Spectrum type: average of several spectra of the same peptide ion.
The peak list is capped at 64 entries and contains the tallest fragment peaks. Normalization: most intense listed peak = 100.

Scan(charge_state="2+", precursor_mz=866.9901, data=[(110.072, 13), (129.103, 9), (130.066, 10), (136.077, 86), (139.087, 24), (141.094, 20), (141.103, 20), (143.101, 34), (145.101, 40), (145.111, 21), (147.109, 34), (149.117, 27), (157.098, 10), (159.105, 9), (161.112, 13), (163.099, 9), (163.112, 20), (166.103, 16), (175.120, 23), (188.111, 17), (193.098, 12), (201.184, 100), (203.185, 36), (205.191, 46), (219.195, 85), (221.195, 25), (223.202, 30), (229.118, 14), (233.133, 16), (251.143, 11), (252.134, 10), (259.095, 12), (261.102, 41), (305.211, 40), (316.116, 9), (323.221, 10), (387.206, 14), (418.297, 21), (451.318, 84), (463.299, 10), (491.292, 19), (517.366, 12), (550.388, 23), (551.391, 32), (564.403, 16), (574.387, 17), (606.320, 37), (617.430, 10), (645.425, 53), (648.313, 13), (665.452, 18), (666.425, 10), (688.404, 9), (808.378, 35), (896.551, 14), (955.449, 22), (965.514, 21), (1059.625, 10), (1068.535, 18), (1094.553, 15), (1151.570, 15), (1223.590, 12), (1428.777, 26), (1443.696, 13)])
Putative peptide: [iTRAQ8plex]-WDSDFLTLK[iTRAQ8plex]
Reliability: very high
Modifications: an iTRAQ 8-plex tag on the N-terminus and an iTRAQ 8-plex tag on K9 | Molecular formula: C67[13C]14H125N17[15N]2O22 | Calculated monoisotopic mass: 1731.9657 Da | Explained intensity: 20% | Bonds covered: 7 of 8 | From protein: Uncharacterized oxidoreductase YdgJ (ydgJ, P77376) | Taxon: Escherichia coli | Residues whose order the peaks leave open: S3-D4
Interpreted peaks:
305.21  cleaved tag
451.32  y1
491.29  b1
564.40  y2
606.32  b2
665.45  y3
808.38  b4
955.45  b5
1068.54  b6
1151.57  b7-H2O

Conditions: The sample is from Escherichia coli. Fragmentation technique: HCD.